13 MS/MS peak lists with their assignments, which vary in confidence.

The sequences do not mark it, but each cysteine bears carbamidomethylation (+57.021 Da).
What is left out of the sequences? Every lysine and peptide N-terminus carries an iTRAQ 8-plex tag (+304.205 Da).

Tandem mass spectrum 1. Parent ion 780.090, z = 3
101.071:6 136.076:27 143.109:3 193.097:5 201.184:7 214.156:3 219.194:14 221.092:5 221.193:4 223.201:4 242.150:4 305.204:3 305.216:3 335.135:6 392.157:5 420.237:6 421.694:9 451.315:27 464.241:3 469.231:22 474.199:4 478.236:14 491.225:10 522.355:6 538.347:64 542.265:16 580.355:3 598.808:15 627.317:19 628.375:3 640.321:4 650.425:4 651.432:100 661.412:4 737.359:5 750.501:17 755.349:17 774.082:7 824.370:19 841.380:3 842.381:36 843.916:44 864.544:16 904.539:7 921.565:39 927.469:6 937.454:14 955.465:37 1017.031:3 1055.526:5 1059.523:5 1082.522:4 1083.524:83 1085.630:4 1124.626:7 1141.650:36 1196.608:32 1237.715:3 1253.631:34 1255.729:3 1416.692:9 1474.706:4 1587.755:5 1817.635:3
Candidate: DGYDSIQIGYGNVLSK via the M+1 peak, 99%
Residues whose order the peaks leave open: G2-Y3
Fragment ions: y1 451.315, y2 538.347, y3 651.432, y4 750.501, y5 864.544, y6 921.565, y8 1141.650, b1 420.237, b3 640.321, b4 755.349, b5 842.381, b6 955.465, b7 1083.524, b8 1196.608, b9 1253.631, b10 1416.692, b12 1587.755, y6-NH3 904.539, y8-NH3 1124.626, y9-NH3 1237.715, b5-H2O 824.370, b6-H2O 937.454, a6 927.469, a7 1055.526, precursor-NH3+++ 774.082, internal GY-CO 193.097, internal IQ-CO 214.156, internal GY 221.092, internal IQ 242.150, internal YGN 335.135, internal GYGN 392.157, Q immonium 101.071, Y immonium 136.076, intact tag 305.216

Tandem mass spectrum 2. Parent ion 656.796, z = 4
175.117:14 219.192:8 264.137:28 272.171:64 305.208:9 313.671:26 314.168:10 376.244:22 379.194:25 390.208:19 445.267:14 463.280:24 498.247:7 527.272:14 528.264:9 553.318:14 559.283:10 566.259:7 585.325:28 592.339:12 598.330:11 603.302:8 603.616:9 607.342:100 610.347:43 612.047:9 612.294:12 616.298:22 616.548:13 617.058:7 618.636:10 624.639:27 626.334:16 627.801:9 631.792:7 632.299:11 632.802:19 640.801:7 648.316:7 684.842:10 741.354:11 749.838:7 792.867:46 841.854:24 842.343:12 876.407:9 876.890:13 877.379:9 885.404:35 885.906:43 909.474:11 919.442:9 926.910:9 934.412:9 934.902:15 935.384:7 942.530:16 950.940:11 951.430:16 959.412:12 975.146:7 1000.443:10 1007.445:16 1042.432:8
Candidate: ASFM(+15.99)GQSEESRSS(+79.97)VDVHSQR, 35% or ASFM(+15.99)GQSEES(+79.97)RSSVDVHSQR, 30% or ASFM(+15.99)GQSEESRS(+79.97)SVDVHSQR, 25% or ASFM(+15.99)GQS(+79.97)EESRSSVDVHSQR, 5%
Fragment ions for the leading candidate: y1 175.117, y3 390.208, y4 527.272, y4++ 264.137, y5 626.334, y5++ 313.671, y6 741.354, y14++ 841.854, b1 376.244, b2 463.280, b3 610.347, y12-H3PO4++ 684.842, y14-H3PO4++ 792.867, y16-H3PO4++ 885.404, b2-H2O 445.267, b3-H2O 592.339, b15-H3PO4++ 950.940, precursor-H3PO4++++ 632.299, precursor-CH4SO++++ 640.801, internal VDV 314.168, intact tag 305.208, y14++ isotope 842.343, y16-H3PO4++ isotope 885.906, b15-H3PO4++ isotope 951.430

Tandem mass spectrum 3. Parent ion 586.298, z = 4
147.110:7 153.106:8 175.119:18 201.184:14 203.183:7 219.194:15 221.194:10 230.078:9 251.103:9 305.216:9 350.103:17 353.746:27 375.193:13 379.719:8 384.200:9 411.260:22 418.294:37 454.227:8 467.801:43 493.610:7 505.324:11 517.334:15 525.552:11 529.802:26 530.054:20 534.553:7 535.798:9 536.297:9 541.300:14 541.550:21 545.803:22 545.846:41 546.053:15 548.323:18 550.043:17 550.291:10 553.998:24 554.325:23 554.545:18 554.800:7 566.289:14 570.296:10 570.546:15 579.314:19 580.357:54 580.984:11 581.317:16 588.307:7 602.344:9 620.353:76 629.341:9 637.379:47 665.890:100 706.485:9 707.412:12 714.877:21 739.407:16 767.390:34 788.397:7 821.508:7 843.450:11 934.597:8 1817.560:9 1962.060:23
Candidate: LSDM(+15.99)M(+15.99)GNS(+79.97)GVLDKVR, 99%
Residues whose order the peaks leave open: G6-N7, K13-V14
Fragment ions: y1 175.119, y3 706.485, y3++ 353.746, y4 821.508, y4++ 411.260, y5 934.597, y5++ 467.801, y6++ 517.334, y7++ 545.846, y8++ 629.341, y10++ 714.877, y11++ 788.397, b1 418.294, b2 505.324, b3 620.353, b4 767.390, y8-H3PO4++ 580.357, y9-H3PO4++ 637.379, y10-H3PO4++ 665.890, y11-H3PO4++ 739.407, b3-H2O 602.344, precursor-CH4SO++++ 570.296, internal SDM(+15.99) 350.103, intact tag 305.216, precursor-CH4SO++++ isotope 570.546

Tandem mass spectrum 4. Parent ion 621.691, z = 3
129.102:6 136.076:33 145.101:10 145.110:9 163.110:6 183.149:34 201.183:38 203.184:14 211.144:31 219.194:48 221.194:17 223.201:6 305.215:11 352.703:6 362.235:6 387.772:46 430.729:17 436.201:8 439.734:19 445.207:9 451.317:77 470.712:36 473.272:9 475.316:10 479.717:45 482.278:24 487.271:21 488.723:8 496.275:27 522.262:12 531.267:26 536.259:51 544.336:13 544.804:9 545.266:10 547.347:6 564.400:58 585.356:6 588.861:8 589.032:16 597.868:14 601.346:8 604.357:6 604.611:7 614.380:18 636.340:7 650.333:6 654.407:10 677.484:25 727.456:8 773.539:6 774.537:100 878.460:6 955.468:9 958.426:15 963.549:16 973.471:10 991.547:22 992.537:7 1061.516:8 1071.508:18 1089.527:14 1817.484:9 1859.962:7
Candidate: RSSS(+79.97)SSIPLLK, 50% or RSS(+79.97)SSSIPLLK, 30% or RS(+79.97)SSSSIPLLK, 15%
Fragment ions for the leading candidate: y1 451.317, y2 564.400, y3 677.484, y4 774.537, y4++ 387.772, b5++ 445.207, b6++ 488.723, b7 1089.527, b7++ 545.266, b9++ 650.333, b4-H3PO4++ 352.703, b5-H2O++ 436.201, b6-H3PO4 878.460, b6-H2O 958.426, b6-H3PO4++ 439.734, b6-H2O++ 479.717, b7-H3PO4 991.547, b7-H2O 1071.508, b7-H3PO4++ 496.275, b7-H2O++ 536.259, b8-H3PO4++ 544.804, b9-H3PO4++ 601.346, a7 1061.516, precursor-H3PO4+++ 589.032, internal IP-CO 183.149, internal IP 211.144, intact tag 305.215, b7-H3PO4 isotope 992.537

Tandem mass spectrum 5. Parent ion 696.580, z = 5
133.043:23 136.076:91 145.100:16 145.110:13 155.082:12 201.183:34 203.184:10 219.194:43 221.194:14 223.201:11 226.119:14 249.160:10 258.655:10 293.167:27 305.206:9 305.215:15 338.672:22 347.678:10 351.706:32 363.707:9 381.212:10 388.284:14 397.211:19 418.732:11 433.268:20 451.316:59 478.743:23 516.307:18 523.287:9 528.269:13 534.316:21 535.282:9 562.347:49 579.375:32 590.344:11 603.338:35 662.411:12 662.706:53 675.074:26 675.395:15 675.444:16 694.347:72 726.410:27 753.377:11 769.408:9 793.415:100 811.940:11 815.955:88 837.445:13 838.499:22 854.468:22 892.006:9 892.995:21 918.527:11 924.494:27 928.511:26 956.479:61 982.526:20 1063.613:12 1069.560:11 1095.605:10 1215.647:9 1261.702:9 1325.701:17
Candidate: GATCVYLEKPGAPTVTELQQM(+15.99)QK via the M+1 peak, 99%
Residues whose order the peaks leave open: G1-A2, E8-K9, P10-G11, P13-V15, T16-E17
Fragment ions: y1 451.316, y2 579.375, y3 726.410, y3++ 363.707, y4 854.468, y5 982.526, y6 1095.605, y8 1325.701, y11++ 811.940, y14++ 924.494, y17++ 1261.702, b2 433.268, b3 534.316, b4 694.347, b5 793.415, b6 956.479, b7 1069.560, b9++ 815.955, b11++ 892.995, b12++ 928.511, y2-NH3 562.347, y3-CH4SO 662.411, y4-NH3 837.445, y5-CH4SO 918.527, b3-H2O 516.307, internal PG 155.082, internal PGA 226.119, internal PGAPTV 523.287, internal PTVTE 528.269, internal YLEK 838.499, C(cam) immonium 133.043, Y immonium 136.076, intact tag 305.215

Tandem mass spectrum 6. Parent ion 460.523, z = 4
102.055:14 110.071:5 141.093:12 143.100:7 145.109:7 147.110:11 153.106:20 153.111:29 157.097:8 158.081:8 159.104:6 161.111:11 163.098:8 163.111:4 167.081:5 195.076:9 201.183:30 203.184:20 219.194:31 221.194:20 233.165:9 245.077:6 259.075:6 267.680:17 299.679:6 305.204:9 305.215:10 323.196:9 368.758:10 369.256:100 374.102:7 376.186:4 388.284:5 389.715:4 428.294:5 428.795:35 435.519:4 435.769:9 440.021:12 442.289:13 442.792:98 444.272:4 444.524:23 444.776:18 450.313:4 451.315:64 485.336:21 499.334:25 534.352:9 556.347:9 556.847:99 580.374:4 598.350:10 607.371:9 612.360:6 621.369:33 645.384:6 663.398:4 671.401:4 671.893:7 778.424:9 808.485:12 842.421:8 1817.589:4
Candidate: KFIDEM(+15.99)K, 99%
Residues whose order the peaks leave open: none
Fragment ions: y1 451.315, y2 598.350, y2++ 299.679, y4 842.421, b1++ 369.256, b2++ 442.792, b3++ 499.334, b4++ 556.847, b5++ 621.369, y2-CH4SO 534.352, y2-CH4SO++ 267.680, y3-CH4SO 663.398, y4-CH4SO 778.424, b5-H2O++ 612.360, precursor-CH4SO++++ 444.524, internal DE 245.077, internal FID 376.186, E immonium 102.055, intact tag 305.215, precursor-CH4SO++++ isotope 444.776

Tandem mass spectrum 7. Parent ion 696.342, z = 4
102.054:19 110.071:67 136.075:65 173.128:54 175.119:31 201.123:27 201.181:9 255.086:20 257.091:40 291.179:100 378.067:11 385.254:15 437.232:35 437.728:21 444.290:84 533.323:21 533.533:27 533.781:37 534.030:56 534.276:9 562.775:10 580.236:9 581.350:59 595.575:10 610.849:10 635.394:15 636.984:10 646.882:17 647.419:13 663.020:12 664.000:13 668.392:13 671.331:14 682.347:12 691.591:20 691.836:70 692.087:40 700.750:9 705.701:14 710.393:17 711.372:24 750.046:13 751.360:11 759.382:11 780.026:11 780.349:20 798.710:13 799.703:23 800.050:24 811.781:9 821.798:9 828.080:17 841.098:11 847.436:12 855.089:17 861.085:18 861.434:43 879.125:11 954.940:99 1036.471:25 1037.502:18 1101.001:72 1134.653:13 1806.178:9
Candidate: no peptide assigned

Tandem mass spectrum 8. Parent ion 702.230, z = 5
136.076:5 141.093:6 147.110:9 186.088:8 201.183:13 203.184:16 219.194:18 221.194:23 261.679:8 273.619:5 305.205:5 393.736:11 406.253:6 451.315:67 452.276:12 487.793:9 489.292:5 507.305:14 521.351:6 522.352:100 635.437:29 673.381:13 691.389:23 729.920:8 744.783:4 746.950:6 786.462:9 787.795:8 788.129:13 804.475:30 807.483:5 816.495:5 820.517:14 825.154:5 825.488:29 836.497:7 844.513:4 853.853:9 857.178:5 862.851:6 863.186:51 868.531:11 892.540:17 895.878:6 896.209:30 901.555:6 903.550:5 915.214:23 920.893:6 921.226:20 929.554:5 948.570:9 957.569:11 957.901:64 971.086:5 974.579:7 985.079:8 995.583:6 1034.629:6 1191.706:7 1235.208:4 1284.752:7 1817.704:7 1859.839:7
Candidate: TTPSIVAYTKKEELLVGQIAK via the M+1 peak, 99%
Residues whose order the peaks leave open: P3-S4, Y8-E12
Fragment ions: y1 451.315, y2 522.352, y2++ 261.679, y3 635.437, y5 820.517, y15+++ 868.531, y16+++ 901.555, b1 406.253, b2 507.305, b4 691.389, b5 804.475, b6 903.550, b7 974.579, b12+++ 744.783, b13+++ 787.795, b14+++ 825.488, b15+++ 863.186, b16+++ 896.209, b17+++ 915.214, b18+++ 957.901, b19+++ 995.583, b2-H2O 489.292, b4-H2O 673.381, b5-H2O 786.462, internal GQ 186.088, Y immonium 136.076, b13+++ isotope 788.129

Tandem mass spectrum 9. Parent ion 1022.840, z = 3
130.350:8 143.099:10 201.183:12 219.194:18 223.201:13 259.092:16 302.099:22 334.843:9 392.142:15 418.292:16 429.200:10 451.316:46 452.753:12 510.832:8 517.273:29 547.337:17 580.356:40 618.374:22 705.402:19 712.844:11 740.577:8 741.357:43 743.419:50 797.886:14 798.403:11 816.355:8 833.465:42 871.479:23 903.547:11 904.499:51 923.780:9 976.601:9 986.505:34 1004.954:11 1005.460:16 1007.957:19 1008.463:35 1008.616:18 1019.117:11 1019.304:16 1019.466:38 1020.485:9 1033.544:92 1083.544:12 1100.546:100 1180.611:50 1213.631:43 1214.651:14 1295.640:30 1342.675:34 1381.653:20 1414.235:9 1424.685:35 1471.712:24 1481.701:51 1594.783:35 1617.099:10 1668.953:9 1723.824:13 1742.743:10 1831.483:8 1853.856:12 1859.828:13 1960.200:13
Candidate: LEASQAEFDEGLEEINDQYEK via the M+1 peak, 99%
Residues whose order the peaks leave open: none
Fragment ions: y1 451.316, y2 580.356, y3 743.419, y4 871.479, y5 986.505, y6 1100.546, y7 1213.631, y8 1342.675, y9 1471.712, b1 418.292, b2 547.337, b3 618.374, b4 705.402, b5 833.465, b6 904.499, b7 1033.544, b8 1180.611, b9 1295.640, b10 1424.685, b11 1481.701, b12 1594.783, b13 1723.824, y14-NH3++ 1008.463, internal EE 259.092, internal DEG 302.099, internal EFD 392.142, internal EGLE 429.200, y7 isotope 1214.651

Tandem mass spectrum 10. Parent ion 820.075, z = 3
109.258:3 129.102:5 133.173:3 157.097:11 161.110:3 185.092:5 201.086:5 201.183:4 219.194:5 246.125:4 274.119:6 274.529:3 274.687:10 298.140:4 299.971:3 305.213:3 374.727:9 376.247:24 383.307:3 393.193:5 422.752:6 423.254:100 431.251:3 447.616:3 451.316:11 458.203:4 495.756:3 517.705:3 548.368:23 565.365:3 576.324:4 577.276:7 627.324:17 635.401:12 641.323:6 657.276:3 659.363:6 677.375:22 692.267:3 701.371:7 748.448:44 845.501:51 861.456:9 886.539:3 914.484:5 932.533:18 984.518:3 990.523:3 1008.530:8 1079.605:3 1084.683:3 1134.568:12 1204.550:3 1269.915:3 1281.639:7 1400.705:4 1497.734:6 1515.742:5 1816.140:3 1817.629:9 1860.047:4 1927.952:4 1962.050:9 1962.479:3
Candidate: AP(+15.99)STPSFGS(+79.97)FFSPP(+15.99)SPK, 98%
Residues whose order the peaks leave open: P2-S3, P5-S6, G8-F10
Fragment ions: y1 451.316, y2 548.368, y2++ 274.687, y3 635.401, y4 748.448, y4++ 374.727, y5 845.501, y5++ 423.254, y6 932.533, y7 1079.605, b1 376.247, b3 576.324, b4 677.375, b6 861.456, b7 1008.530, b4-H2O 659.363, b7-H2O 990.523, b9-H3PO4 1134.568, b10-H3PO4 1281.639, b12-H3PO4 1515.742, internal PS-CO 157.097, internal PS 185.092, internal P(+15.99)S 201.086, internal SPP(+15.99) 298.140, intact tag 305.213

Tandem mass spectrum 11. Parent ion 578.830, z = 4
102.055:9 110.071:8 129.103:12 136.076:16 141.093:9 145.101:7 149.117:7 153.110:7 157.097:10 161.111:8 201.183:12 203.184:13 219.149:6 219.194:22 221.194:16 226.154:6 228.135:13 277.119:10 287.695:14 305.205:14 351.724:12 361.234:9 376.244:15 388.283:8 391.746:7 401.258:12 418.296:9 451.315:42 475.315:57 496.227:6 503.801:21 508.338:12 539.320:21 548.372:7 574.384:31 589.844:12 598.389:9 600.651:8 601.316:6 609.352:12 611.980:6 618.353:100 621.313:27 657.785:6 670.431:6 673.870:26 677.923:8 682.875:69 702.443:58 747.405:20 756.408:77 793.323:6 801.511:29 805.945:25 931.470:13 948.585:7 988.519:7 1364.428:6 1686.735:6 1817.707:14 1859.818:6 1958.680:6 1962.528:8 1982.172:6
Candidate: AVVQVFEGTAGIDNRK, 99%
Residues whose order the peaks leave open: G11-D13, N14-R15
Fragment ions: y1 451.315, y3++ 361.234, y6++ 503.801, y7++ 539.320, y8++ 589.844, y9++ 618.353, y10++ 682.875, y11++ 756.408, y12++ 805.945, b1 376.244, b2 475.315, b3 574.384, b4 702.443, b5 801.511, b6 948.585, y9-H2O++ 609.352, y10-H2O++ 673.870, y11-H2O++ 747.405, internal VQ 228.135, internal FE 277.119, E immonium 102.055

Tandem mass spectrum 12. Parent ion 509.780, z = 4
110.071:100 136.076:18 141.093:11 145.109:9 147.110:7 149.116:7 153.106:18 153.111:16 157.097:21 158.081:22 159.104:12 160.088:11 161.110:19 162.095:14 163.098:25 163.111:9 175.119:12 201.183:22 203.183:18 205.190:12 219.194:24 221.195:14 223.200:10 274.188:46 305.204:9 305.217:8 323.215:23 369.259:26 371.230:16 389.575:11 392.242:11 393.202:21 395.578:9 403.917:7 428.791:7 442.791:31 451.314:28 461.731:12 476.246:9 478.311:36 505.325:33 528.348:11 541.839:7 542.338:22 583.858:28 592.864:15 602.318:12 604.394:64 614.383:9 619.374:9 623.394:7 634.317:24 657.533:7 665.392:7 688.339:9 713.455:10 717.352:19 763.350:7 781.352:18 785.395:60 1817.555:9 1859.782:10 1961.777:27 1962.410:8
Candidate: KFAQTAM(+15.99)GTSDVR, 99%
Residues whose order the peaks leave open: G8-T9, S10-D11
Fragment ions: y1 175.119, y2 274.188, y4 476.246, y6 634.317, y7 781.352, b1++ 369.259, b2++ 442.791, b3++ 478.311, b4++ 542.338, b5++ 592.864, y7-CH4SO 717.352, y7-H2O 763.350, b5-H2O++ 583.858, b6-H2O++ 619.374, intact tag 305.217

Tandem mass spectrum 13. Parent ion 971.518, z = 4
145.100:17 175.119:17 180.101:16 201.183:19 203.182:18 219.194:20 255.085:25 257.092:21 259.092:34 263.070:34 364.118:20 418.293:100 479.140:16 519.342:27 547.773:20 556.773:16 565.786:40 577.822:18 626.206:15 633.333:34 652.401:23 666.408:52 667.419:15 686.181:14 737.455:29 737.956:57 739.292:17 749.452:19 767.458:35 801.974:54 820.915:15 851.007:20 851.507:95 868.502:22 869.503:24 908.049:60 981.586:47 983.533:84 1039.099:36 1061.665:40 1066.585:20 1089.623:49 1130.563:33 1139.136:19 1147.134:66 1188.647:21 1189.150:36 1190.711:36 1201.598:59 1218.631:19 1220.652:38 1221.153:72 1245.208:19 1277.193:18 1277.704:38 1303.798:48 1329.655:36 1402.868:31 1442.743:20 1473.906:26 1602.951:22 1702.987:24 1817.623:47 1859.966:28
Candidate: ITFTTDM(+15.99)AQLM(+15.99)DTDFIVEAVIENINLKR via the M+1 peak, 99%
Residues whose order the peaks leave open: N23-K27
Fragment ions: y1 175.119, y6 1061.665, y7 1190.711, y8 1303.798, y8++ 652.401, y9 1402.868, y10 1473.906, y10++ 737.455, y11 1602.951, y11++ 801.974, y12++ 851.507, y13++ 908.049, y14++ 981.586, y15++ 1039.099, y16++ 1089.623, y17++ 1147.134, y18++ 1220.652, y19++ 1277.193, b1 418.293, b2 519.342, b3 666.408, b4 767.458, b5 868.502, b6 983.533, b7 1130.563, b8 1201.598, b9 1329.655, b10 1442.743, y18-CH4SO++ 1188.647, y19-CH4SO++ 1245.208, b4-H2O 749.452, internal DM(+15.99) 263.070, internal TDM(+15.99) 364.118, internal M(+15.99)DTD 479.140, b3 isotope 667.419, y10++ isotope 737.956, b5 isotope 869.503, y18-CH4SO++ isotope 1189.150, y18++ isotope 1221.153, y19++ isotope 1277.704

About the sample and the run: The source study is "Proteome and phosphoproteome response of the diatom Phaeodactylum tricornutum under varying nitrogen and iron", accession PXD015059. Organism(s): Phaeodactylum tricornutum. Recorded on LTQ Orbitrap Velos.